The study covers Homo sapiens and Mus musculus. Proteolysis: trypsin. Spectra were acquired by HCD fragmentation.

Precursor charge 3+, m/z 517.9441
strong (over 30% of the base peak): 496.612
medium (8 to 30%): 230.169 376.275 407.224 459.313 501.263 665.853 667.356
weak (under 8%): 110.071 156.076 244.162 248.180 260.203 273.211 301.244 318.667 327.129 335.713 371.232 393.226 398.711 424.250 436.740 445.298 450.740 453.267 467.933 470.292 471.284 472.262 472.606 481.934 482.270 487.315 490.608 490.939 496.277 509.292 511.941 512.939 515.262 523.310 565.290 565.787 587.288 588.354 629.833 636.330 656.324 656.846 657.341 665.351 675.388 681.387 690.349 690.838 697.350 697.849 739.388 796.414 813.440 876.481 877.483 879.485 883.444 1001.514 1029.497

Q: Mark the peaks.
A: 376.28 = y1; 523.31 = y2; 739.39 = y4; 487.32 = b2; 244.16 = b2^2+; 813.44 = b5; 407.22 = b5^2+; 450.74 = b6^2+; 515.26 = b7^2+; 459.31 = y2-CH4SO; 588.35 = y3-CH4SO; 675.39 = y4-CH4SO; 1001.51 = y7-CH4SO; 470.29 = b2-NH3; 681.39 = b4-NH3; 796.41 = b5-NH3; 398.71 = b5-NH3^2+; 883.44 = b6-NH3; 496.61 = p-CH4SO^3+; 511.94 = p-H2O^3+; 230.17 = intact tag

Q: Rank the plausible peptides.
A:
1) [TMT6plex]-TRPNDSEM[Oxidation]K[TMT6plex], secure

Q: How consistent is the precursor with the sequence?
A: Since the calculated m/z is 517.9449, the error works out to -1.5 ppm.

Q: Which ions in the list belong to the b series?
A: b2, b5, b6 and b7.